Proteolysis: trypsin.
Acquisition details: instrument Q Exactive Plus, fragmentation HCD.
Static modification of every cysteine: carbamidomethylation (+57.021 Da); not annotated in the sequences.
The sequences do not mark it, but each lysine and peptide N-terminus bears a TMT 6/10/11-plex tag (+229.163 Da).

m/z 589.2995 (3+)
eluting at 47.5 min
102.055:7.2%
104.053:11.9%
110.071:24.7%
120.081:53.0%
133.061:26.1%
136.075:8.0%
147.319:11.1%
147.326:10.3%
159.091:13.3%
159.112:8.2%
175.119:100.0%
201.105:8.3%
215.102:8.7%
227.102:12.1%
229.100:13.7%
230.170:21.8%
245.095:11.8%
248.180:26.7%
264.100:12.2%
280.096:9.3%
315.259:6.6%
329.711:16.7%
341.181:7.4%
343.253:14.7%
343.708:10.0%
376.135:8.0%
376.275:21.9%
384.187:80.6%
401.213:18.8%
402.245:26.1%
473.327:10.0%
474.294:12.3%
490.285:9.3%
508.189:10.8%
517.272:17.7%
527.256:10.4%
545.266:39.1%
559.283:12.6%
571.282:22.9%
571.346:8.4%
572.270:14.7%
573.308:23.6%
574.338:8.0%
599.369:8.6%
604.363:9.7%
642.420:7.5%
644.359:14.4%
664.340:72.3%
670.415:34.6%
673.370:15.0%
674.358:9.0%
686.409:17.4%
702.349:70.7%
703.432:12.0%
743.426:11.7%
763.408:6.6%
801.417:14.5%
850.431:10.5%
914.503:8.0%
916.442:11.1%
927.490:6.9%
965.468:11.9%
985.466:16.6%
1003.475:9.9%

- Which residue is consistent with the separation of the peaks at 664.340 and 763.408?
  A gap of 99.068 fits valine (V), residue mass 99.068.

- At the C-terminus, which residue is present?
  Residue: arginine (R).

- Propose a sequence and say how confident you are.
  1) IDDEVDSVFDNIR | 99%

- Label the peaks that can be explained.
  m/z 175.119: y(1)
m/z 402.245: y(3)
m/z 517.272: y(4)
m/z 664.340: y(5)
m/z 763.408: y(6)
m/z 965.468: y(8)
m/z 343.253: b(1)
m/z 573.308: b(3)
m/z 702.349: b(4)
m/z 801.417: b(5)
m/z 916.442: b(6)
m/z 1003.475: b(7)
m/z 985.466: b(7)-H2O
m/z 315.259: a(1)
m/z 674.358: a(4)
m/z 102.055: immonium E
m/z 120.081: immonium F
m/z 230.170: tag ion

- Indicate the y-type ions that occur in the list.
  y1, y3, y4, y5, y6 and y8.

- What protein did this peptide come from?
  Methyl-accepting transducer domain-containing protein (E8L03_04810, A0ABX6NE01), residues 486 to 498 (not unique: other genes encoding it, 1).

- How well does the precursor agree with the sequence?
  Error +1.9 ppm vs. calculated m/z 589.2984.